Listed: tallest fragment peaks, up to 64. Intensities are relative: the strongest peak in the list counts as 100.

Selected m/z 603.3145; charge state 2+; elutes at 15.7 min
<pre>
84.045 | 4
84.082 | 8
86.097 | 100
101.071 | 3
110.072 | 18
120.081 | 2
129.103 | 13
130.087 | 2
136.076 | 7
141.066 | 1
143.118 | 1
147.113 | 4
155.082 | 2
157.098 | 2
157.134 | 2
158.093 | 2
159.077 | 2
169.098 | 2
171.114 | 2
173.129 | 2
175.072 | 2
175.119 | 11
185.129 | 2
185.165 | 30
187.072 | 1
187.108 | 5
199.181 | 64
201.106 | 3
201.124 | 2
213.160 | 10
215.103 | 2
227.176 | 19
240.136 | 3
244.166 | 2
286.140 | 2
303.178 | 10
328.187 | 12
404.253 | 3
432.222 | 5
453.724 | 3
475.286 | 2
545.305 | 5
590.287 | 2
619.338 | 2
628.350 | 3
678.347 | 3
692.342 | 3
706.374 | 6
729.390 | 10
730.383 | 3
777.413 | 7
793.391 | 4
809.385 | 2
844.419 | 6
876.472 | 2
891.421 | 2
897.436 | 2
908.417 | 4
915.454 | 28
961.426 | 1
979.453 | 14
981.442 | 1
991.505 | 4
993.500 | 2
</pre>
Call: LIADTM[Oxidation]IEQR, secure, 99%
Molecular formula: C50H88N14O18S
Error: +1.9 ppm
Bonds covered: 8 of 9
Source protein: Lipoprotein (NITMOv2_0584, A0A0K2G7W4)
Residues whose order the peaks leave open: none
Ions assigned: y1 = 175.119, y2 = 303.178, y3 = 432.222, y4 = 545.305, y5 = 692.342, y6 = 793.391, y7 = 908.417, y8 = 979.453, b2 = 227.176, y1-NH3 = 158.093, y6-CH4SO = 729.390, y7-CH4SO = 844.419, y8-CH4SO = 915.454, a2 = 199.181, int(IA-CO) = 157.134, int(AD-CO) = 159.077, int(IA) = 185.129, int(AD) = 187.072, imm(E-H2O) = 84.045, imm(L/I) = 86.097, imm(Q) = 101.071

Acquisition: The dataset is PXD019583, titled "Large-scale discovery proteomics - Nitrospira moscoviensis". The sample was sourced from Nitrospira moscoviensis. Sample conditions: strain: M-1; genome: NZ_CP011801.1; material: cells; medium: NOB mineral salts medium with nitrite; setting: membrane bioreactor, steady state; extract: membrane protein fraction (DDM solubilised). Cleavage enzyme: trypsin. Acquired on Q Exactive.